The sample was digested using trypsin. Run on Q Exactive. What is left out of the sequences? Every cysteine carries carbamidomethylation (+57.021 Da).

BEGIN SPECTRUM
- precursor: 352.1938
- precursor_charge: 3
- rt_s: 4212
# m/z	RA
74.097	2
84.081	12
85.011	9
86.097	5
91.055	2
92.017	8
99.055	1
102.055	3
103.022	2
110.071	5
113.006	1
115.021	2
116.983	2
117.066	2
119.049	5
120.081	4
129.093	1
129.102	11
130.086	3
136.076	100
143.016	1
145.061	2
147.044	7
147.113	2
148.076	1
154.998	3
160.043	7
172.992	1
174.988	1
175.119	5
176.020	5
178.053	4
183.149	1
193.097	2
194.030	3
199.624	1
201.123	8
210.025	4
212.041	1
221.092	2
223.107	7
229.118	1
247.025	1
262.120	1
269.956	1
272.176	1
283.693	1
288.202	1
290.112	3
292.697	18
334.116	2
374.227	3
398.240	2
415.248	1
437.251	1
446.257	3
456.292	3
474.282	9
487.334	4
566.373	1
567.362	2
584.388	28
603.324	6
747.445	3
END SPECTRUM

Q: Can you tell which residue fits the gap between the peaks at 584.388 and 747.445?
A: With a residue mass of 163.063, tyrosine (Y) matches the gap of 163.057.

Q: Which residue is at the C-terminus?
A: Lysine, K.

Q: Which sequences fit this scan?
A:
#1 YGSYPLRAK 0.99

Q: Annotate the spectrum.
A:
136.08 imm Y
584.39 y5
292.70 y5++
84.08 imm K-NH3
129.10 y1-H2O
201.12 y2-NH3
86.10 imm L/I
487.33 y4
446.26 y8++
374.23 y6++
290.11 b3-H2O
747.45 y6
130.09 y1-NH3
147.11 y1
221.09 b2
567.36 y5-NH3
117.07 int. GS-CO
145.06 int. GS
193.10 a2
437.25 y8-H2O++

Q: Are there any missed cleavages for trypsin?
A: 1: after R7.